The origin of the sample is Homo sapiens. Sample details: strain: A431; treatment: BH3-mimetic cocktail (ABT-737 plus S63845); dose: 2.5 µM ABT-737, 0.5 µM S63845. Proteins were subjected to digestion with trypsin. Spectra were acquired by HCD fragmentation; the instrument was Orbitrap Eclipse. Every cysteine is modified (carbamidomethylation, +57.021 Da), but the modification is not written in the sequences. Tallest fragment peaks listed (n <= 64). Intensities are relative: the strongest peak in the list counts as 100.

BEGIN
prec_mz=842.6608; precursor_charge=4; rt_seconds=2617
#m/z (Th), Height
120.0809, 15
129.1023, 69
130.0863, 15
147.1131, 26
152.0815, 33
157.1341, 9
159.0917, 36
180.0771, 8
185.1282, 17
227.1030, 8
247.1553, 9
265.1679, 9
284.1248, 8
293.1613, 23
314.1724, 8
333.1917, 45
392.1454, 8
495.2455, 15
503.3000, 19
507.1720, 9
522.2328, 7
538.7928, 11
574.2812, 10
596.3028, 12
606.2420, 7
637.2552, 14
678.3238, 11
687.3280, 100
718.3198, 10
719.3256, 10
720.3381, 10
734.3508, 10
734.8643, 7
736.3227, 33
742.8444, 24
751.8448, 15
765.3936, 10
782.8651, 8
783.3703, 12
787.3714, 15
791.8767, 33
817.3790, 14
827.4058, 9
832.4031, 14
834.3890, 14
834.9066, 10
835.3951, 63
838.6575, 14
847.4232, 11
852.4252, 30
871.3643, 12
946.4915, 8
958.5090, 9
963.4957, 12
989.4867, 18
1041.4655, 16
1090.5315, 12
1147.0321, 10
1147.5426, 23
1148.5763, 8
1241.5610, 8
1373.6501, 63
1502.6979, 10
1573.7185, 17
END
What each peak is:
120.0809	Imm-F
129.1023	y(1)-H2O
130.0863	y(1)-NH3
147.1131	y(1)
152.0815	a(1)
157.1341	internal-IA-CO
159.0917	Imm-W
180.0771	b(1)
185.1282	internal-IA
227.1030	internal-EP
265.1679	a(2)
284.1248	internal-PEG
293.1613	b(2)
314.1724	internal-DVV
333.1917	y(2)
392.1454	internal-DFE
495.2455	y(8)^2
503.3000	y(4)
507.1720	internal-DFED
522.2328	b(4)
538.7928	b(9)^2
574.2812	y(10)^2
596.3028	b(10)^2
637.2552	b(5)
678.3238	y(12)-H2O^2
687.3280	y(12)^2
718.3198	b(6)-H2O
734.3508	b(12)^2
736.3227	b(6)
742.8444	y(13)-H2O^2
751.8448	y(13)^2
765.3936	y(6)
782.8651	b(13)-H2O^2
783.3703	b(13)-NH3^2
787.3714	y(14)^2
791.8767	b(13)^2
817.3790	b(7)-H2O
832.4031	b(14)-H2O^2
834.9066	y(15)-H2O^2
835.3951	b(7)
852.4252	y(7)
963.4957	b(8)
989.4867	y(8)
1090.5315	y(9)
1147.5426	y(10)
1373.6501	y(12)
1502.6979	y(13)
1573.7185	y(14)
Match: [Acetyl]-HLNDDVVKIDFEDVIAEPEGTHSFDGIWK (0.85); something unlisted (0.15)
Modifications: acetylation on the N-terminus
Formula: C152H223N37O50
Theoretical neutral mass: 3366.6045 Da
Error: +2.9 ppm
Bond coverage: 22 of 28
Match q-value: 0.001
Protein match: Caveolin-1 (CAV1, Q03135)
Species: Homo sapiens
Precursor neutral mass: 3366.614 Da